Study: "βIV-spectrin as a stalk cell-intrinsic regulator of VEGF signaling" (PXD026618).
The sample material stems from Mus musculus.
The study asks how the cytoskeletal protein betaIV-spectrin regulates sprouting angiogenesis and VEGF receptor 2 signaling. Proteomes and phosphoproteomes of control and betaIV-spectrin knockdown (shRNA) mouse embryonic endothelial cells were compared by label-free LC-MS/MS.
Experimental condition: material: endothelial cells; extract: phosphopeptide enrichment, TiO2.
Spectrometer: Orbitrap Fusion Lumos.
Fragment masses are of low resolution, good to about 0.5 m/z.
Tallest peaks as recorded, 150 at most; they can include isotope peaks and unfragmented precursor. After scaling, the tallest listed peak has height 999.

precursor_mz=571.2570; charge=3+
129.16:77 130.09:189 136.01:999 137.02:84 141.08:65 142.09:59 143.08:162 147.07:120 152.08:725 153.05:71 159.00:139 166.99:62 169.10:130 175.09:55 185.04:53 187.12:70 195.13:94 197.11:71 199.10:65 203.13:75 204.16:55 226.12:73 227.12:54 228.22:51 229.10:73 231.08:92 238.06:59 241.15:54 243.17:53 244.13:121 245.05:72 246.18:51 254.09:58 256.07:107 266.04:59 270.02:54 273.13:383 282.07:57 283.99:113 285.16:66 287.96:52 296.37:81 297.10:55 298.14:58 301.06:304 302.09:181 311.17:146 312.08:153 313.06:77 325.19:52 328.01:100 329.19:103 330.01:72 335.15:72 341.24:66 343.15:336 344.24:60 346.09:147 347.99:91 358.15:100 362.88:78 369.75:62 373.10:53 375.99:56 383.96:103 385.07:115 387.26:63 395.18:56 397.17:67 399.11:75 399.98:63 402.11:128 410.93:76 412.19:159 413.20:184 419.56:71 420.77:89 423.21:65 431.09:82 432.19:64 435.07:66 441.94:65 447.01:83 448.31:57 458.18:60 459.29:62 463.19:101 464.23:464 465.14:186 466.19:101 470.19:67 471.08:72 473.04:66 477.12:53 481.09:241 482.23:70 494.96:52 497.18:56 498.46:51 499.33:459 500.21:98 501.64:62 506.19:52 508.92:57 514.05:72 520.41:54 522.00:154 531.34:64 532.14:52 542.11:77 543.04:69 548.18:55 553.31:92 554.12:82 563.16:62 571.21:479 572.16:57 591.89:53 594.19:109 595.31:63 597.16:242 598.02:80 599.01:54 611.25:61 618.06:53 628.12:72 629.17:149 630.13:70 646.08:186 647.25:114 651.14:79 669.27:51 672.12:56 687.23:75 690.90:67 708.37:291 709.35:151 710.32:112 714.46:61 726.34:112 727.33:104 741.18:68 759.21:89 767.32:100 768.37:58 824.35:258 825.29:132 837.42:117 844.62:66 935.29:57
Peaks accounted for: 464.23 = b8-H2O²⁺, 499.33 = y5-H3PO4, 273.13 = a2, 343.15 = y3, 301.06 = b2, 824.35 = y8, 597.16 = y5, 646.08 = b5, 412.19 = y4-H3PO4, 629.17 = b5-NH3, 159.00 = immonium W, 825.29 = y8 13C, 402.11 = b3, 147.07 = y1, 385.07 = b3-NH3, 283.99 = b2-NH3, 726.34 = y8-H3PO4, 710.32 = y6, 767.32 = y7, 500.21 = y5-H3PO4 13C, 759.21 = b6, 598.02 = y5 13C, 630.13 = b5-NH3 13C, 768.37 = y7 13C
Interpretation: NWTEDIEGGISS[Phospho]PVK
Probability correct: 95%
Other possibilities: NWTEDIEGGIS[Phospho]SPVK (5%)
Positional isomers that this scan does not fully resolve.
Mods: phosphorylation on S12
Formula: C71H111N18O29P
Calculated monoisotopic mass: 1710.7502 Da
Explained intensity: 27%
Bonds covered: 10 of 14
Protein: Nuclear factor 1 C-type (Nfic, P70255)
Position in protein: 312-326
Taxon: Mus musculus
Precursor neutral mass: 1710.749 Da